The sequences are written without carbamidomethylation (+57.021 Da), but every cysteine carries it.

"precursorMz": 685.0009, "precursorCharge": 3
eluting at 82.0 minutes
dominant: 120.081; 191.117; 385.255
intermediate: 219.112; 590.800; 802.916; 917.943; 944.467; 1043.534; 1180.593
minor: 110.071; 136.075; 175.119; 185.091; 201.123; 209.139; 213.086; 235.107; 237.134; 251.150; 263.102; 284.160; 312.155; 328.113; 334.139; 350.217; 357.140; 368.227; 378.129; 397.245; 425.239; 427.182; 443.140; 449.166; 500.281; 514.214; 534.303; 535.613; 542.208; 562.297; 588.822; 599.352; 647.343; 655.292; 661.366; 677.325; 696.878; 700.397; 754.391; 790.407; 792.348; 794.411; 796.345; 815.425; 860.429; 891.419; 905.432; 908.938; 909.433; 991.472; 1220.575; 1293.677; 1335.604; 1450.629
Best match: AFDDPDVIHVEDTVDPIR (0.99)
Monoisotopic mass: 2051.9800 Da
Precursor mass error: +0.4 ppm
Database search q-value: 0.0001
Measured neutral mass: 2051.981 Da
Peak assignments: 191.117: a2; 120.081: imm. F; 385.255: y3; 802.916: y14^2+; 219.112: b2; 1180.593: y10; 917.943: y16^2+; 1043.534: y9; 590.800: y10^2+; 944.467: y8; 312.155: internal-PDV; 213.086: internal-DP; 334.139: b3; 263.102: internal-FD; 860.429: y15^2+; 1293.677: y11; 700.397: y6; 175.119: y1; 562.297: internal-PDVIH; 815.425: y7; 647.343: y11^2+; 661.366: internal-PDVIHV; 443.140: internal-DDPD; 110.071: imm. H; 378.129: internal-FDD; 696.878: y12^2+; 328.113: internal-DDP; 449.166: b4; 500.281: y4; 425.239: internal-PDVI; 235.107: internal-FD-CO; 427.182: internal-DPDV; 909.433: y16-NH3^2+; 237.134: internal-HV; 350.217: internal-VIH; 754.391: y13^2+; 251.150: internal-IH; 368.227: y3-NH3; 201.123: internal-TV; 599.352: y5; 209.139: internal-HV-CO; 908.938: y16-H2O^2+; 185.091: internal-DP-CO; 991.472: y17^2+

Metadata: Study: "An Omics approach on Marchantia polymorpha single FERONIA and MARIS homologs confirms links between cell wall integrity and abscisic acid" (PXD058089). The biological source of the sample is Marchantia polymorpha. Sample conditions: run type: fraction series; material: thallus with rhizoids; pooled conditions: Tak-1, Tak-2, Mpfer-1, Mpmri-1; extract: strong cation exchange fractionation; fraction: SCX fraction 6. Digest: trypsin. These are HCD spectra acquired on Q Exactive Plus.